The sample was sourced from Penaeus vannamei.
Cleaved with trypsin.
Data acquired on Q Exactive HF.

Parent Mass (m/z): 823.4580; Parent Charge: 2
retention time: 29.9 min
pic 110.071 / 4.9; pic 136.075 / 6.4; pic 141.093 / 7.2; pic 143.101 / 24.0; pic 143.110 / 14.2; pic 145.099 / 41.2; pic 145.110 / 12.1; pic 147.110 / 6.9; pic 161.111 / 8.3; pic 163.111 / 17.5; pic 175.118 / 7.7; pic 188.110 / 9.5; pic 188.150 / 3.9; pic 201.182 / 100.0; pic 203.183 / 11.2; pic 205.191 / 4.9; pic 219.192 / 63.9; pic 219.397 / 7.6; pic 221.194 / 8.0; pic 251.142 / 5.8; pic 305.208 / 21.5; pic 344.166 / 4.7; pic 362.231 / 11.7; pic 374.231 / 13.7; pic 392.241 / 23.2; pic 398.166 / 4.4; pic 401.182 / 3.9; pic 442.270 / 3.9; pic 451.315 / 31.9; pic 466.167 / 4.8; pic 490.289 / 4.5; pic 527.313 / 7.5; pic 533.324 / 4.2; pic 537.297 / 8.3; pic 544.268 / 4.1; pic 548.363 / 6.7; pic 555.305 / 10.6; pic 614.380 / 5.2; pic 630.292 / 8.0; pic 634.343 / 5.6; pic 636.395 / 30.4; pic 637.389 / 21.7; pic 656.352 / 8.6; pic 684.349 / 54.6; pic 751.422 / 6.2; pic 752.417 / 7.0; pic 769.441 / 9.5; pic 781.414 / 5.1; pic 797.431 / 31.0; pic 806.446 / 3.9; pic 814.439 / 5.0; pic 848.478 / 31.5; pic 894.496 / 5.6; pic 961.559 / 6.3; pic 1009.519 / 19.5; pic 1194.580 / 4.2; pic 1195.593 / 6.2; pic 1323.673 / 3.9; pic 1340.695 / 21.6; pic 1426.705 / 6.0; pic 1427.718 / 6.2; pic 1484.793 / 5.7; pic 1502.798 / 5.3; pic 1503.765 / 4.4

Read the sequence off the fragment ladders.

In neutral form, the 2+ precursor at m/z 823.4580 has a mass of 1644.901 Da.

Starting from water plus a proton (19.018), the y series reads from the C-terminus:
y1 451.315: +432.297 = K(+304.21)
y? 637.389: +186.074 = tentatively W, or A + D, or E + G, order unknown
y? 752.417: +115.028 = a mass that would fit D
Interval from the last y ion to the full peptide (MH+): 893.49 = an unassigned stretch

b series | from N-terminus | start H+ (1.007):
b1 362.231: +361.224 = G with the terminal +304.21
b2 490.289: +128.058 = Q
b4 634.343: +144.054 = tentatively G + S, order unknown
b5 781.414: +147.071 = F
b6 894.496: +113.082 = L/I
b7 1009.519: +115.023 = a mass that would fit D
b? 1195.593: +186.074 = tentatively W, or A + D, or E + G, order unknown
Gap between the last b ion and the whole peptide (MH+, less water): 432.31 = K(+304.21)

So far the sequence reads [iTRAQ8plex]-GQ[144.054 Da]FL[115.023 Da][186.074 Da]K[iTRAQ8plex], with masses in place of the unread parts. I and L are not distinguished.

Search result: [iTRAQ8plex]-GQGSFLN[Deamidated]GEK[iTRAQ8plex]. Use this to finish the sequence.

144.054 Da is GS, whose residues add up to 144.053.
115.023 Da is N[Deamidated], whose residues add up to 115.027.
186.074 Da is GE, whose residues add up to 186.064.
Calculated mass 1644.893 Da; observed 1644.901 Da.

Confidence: 98%
Fragment ions:
362.23  b1
451.32  y1
490.29  b2
634.34  b4
637.39  y3
752.42  y4
781.41  b5
814.44  parent-H2O^2
848.48  y5-NH3
894.50  b6
1009.52  b7
1195.59  b9